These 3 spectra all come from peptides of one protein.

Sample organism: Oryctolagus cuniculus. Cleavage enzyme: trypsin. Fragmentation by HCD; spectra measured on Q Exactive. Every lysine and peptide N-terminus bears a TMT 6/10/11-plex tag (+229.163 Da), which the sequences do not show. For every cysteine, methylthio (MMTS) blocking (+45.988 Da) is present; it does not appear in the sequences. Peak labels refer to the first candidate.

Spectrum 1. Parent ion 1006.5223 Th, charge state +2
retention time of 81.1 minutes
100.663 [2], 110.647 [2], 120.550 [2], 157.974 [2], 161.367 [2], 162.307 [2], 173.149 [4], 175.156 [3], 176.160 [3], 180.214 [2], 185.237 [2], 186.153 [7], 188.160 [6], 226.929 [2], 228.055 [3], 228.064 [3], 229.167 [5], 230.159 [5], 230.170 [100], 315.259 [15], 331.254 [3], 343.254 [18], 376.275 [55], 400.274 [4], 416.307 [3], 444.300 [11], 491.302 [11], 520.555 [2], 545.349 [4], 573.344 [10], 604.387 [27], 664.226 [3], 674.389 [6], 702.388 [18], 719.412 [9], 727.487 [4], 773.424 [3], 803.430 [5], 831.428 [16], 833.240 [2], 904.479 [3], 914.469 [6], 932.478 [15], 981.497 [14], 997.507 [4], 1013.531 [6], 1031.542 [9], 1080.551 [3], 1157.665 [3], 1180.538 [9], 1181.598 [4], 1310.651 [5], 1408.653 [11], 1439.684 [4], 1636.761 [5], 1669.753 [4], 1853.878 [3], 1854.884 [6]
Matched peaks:
ion	m/z
y1 +K	376.275
y2 +D	491.302
y3 +L	604.387
y4 +D	719.412
y6 +CL	981.497
y7 +V	1080.551
y8 +T	1181.598
y9 +E	1310.651
y10 +E	1439.684
b1 +L	343.254
b2 +T	444.300
b3 +E	573.344
b4 +E	702.388
b5 +E	831.428
b6 +T	932.478
b7 +V	1031.542
b8 +C	1180.538
b10 +LD	1408.653
b12 +LD	1636.761
b6-H2O	914.469
b7-H2O	1013.531
a1	315.259
a2	416.307
a3	545.349
a4	674.389
a5	803.430
a6	904.479
precursor-H2O++	997.507
tag ion	230.170
Putative peptide: LTEEETVCLDLDK [0.99]

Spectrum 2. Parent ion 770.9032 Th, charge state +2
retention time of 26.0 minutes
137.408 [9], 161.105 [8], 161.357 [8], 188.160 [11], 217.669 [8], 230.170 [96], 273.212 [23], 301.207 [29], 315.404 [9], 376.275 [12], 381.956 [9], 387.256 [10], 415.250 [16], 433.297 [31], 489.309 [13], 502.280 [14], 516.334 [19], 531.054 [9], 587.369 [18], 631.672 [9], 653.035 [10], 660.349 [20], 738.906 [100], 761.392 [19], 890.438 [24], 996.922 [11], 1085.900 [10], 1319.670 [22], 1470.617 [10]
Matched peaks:
ion	m/z
y1 +K	376.275
y2 +G	433.297
b1 +A	301.207
b2 +N	415.250
b3 +S	502.280
b5 +SA	660.349
b6 +T	761.392
b7 +E	890.438
y3-CH4SO	516.334
y4-CH4SO	587.369
a1	273.212
a2	387.256
precursor-CH4SO++	738.906
tag ion	230.170
Putative peptide: ANSSATEAM[Oxidation]GK [0.99]

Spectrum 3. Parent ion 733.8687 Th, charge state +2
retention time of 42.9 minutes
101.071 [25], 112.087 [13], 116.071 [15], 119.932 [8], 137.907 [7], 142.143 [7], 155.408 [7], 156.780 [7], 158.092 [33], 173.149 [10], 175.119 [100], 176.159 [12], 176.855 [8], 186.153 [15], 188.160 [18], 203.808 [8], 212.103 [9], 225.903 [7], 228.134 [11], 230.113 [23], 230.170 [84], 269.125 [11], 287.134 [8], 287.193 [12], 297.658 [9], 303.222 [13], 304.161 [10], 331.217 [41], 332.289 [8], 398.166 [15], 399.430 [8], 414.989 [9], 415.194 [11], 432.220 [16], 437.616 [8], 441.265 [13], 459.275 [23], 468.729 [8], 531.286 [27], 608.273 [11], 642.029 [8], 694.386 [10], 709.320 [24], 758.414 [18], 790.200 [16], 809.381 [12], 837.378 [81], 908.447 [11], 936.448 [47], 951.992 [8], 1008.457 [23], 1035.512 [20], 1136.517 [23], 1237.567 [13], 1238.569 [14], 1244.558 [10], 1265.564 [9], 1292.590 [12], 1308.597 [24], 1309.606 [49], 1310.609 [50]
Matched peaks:
ion	m/z
y1 +R	175.119
y2 +E	304.161
y3 +Q	432.220
y4 +V	531.286
y6 +QV	758.414
y8 +CT	1008.457
y9 +Q	1136.517
b1 +T	331.217
b2 +Q	459.275
b3 +C	608.273
b4 +T	709.320
b5 +Q	837.378
b6 +V	936.448
b7 +V	1035.512
y1-NH3	158.092
y2-NH3	287.134
y3-NH3	415.194
b2-H2O	441.265
a1	303.222
a5	809.381
a6	908.447
int(TQ-H2O)	212.103
int(QV)	228.134
int(TQ)	230.113
imm(Q)	101.071
imm(R-NH3)	112.087
tag ion	230.170
Putative peptide: TQCTQVVQER [0.99]

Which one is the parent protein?
Desmoplakin (DSP, G1T4V7).